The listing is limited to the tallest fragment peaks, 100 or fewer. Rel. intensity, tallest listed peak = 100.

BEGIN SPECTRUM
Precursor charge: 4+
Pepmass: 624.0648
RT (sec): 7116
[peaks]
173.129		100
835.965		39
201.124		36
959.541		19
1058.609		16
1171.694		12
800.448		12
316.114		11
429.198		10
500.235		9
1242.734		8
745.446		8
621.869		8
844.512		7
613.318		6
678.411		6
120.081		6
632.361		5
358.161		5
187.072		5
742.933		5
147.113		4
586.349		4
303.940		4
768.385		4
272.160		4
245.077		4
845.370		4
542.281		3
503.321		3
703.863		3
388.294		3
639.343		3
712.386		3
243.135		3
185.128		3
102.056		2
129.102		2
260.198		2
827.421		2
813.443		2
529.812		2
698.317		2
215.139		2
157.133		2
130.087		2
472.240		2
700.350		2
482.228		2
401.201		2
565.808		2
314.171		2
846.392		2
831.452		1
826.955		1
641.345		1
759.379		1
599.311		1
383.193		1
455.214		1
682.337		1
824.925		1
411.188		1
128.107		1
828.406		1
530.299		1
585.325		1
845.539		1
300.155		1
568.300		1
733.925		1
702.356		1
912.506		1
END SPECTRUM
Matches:
1. FHNLEGFLEEFADIAKEDQIK: probable, 90%
Mods: none; Elemental formula: C114H169N27O36; Theoretical neutral mass: 2492.2224 Da; Bond coverage: 9 of 20; Species: Mus musculus; Residues whose order the peaks leave open: F1-G6, A12-I14, A15-Q19
Matched peaks:
  102.056 E immonium
  120.081 F immonium
  129.102 y1-H2O+
  130.087 y1-NH3+
  147.113 y1+
  260.198 y2+
  565.808 y10++
  599.311 y15+++
  639.343 y11++
  703.863 y12++
  759.379 y13-H2O++
  768.385 y13++
  813.443 y7-H2O+
  824.925 y14++
  831.452 y7+
Probable co-eluting peptide: SLADELALVDVLEDKLK (3+, m/z 624.35): b2+ 201.124, b3+ 272.160, y3+ 388.294, y4+ 503.321, y5+ 632.361, b7+ 700.350, y6+ 745.446, y7+ 844.512, b9+ 912.506, y8+ 959.541, y9+ 1058.609, y10+ 1171.694, y11+ 1242.734

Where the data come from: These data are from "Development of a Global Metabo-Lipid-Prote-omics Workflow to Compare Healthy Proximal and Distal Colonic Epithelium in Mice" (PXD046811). This one is from Mus musculus. The sample: genotype: wild type; health: healthy. The protease here was trypsin. The fragmentation method was HCD, and the measurements were made on Q Exactive HF-X.